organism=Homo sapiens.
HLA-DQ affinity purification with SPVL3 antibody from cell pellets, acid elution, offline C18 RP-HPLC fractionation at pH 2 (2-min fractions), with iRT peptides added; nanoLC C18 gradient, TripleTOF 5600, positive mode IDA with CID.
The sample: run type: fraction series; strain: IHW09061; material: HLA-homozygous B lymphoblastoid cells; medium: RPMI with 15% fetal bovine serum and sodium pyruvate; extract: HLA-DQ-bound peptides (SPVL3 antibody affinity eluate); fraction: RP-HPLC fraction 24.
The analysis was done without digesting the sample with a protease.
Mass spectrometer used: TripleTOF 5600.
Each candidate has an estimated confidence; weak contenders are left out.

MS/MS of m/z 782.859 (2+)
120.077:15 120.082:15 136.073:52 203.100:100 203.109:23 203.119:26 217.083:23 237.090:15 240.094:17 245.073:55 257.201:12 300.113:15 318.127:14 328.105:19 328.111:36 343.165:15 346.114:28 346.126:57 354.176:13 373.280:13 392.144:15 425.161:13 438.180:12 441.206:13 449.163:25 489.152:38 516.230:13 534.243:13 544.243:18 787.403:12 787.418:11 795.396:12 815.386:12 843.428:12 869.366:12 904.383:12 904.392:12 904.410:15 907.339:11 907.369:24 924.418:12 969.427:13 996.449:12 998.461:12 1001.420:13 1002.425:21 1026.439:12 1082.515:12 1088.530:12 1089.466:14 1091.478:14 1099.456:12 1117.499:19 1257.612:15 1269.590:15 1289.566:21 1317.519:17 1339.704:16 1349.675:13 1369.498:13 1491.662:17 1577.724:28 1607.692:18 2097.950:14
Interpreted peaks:
203.100 y2 +PS
318.127 y3 +D
245.073 b2 +DE
346.126 b3 +T
516.230 b5 +IG
907.369 b8 +FED
1089.466 y10-17
328.111 b3-18
441.206 b4-18
1002.425 b9-18
217.083 a2
392.144 int(FED)
449.163 int(GFED)
120.082 imm F
Assignment: DETIGFEDILNDPS
Match probability: 90%
PTMs: none | Explained intensity: 35% | Protein: Proteasome maturation protein (POMP, Q9Y244) | Location: 109-122 | Observed mass: 1563.703 Da | Residues whose order the peaks leave open: D1-E2, I4-G5, F6-D8, I9-N11, P13-S14